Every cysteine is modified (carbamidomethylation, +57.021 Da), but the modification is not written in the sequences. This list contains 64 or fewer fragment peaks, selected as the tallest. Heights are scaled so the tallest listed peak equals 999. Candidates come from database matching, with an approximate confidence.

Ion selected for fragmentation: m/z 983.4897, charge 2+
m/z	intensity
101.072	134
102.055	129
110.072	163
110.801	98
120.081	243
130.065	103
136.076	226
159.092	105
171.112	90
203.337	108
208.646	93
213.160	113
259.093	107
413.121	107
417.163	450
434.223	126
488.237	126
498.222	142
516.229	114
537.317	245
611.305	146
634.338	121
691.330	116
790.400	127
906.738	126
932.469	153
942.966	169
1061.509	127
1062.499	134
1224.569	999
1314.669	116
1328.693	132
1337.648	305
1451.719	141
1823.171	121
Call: SAEEVLLYEAAVQEAESK (0.99)
Modifications: none
Precursor error: +3.5 ppm
Matched intensity: 62%
Bonds covered: 9 of 17
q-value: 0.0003
Species: Trypanosoma brucei
Precursor neutral mass: 1964.965 Da
Order not fixed by the main ion series: S1-E4, Q13-E14, A15-K18
What each peak is: immonium Q = 101.072, immonium E = 102.055, immonium Y = 136.076, int. AV = 171.112, int. VL = 213.160, int. EE = 259.093, b4 = 417.163, y4 = 434.223, a5 = 488.237, b5-H2O = 498.222, b5 = 516.229, b6-H2O = 611.305, y6 = 691.330, y7 = 790.400, y9 = 932.469, y10 = 1061.509, y11 = 1224.569, y12 = 1337.648

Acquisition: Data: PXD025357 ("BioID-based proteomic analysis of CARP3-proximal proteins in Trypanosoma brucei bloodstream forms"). Sample source (organism): Trypanosoma brucei. Recorded for this sample: material: cells; time: bloodstream form. Digestion: trypsin. Recorded on Q Exactive. Multiply charged fragments may be listed at their singly charged m/z, since the data were charge-deconvoluted.